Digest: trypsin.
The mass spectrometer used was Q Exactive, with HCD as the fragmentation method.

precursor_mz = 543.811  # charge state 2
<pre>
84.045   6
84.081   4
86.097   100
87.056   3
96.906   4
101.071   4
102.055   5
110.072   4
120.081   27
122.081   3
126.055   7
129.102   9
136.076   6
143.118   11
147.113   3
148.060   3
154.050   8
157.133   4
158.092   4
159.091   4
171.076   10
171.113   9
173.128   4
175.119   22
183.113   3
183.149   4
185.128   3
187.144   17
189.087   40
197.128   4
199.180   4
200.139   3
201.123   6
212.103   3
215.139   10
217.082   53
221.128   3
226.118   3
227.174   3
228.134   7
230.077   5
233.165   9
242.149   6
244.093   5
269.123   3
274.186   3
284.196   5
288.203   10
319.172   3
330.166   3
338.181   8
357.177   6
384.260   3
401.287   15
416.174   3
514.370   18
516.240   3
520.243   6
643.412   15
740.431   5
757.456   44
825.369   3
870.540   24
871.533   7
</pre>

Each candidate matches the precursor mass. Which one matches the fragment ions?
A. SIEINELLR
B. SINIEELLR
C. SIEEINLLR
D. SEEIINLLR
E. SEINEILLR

Candidate E.

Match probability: 0.99
Peak assignments:
y1+: 175.119
y2+: 288.203
y3+: 401.287
y4+: 514.370
y5+: 643.412
y6+: 757.456
y7+: 870.540
b2+: 217.082
b3+: 330.166
y1-NH3+: 158.092
y3-NH3+: 384.260
y6-NH3+: 740.431
a2+: 189.087
internal IL-CO: 199.180
internal IN-CO: 200.139
internal IL: 227.174
internal IN: 228.134
internal NE: 244.093
internal EIN: 357.177
Imm-E-H2O: 84.045
Imm-L/I: 86.097
Imm-N: 87.056
Imm-E: 102.055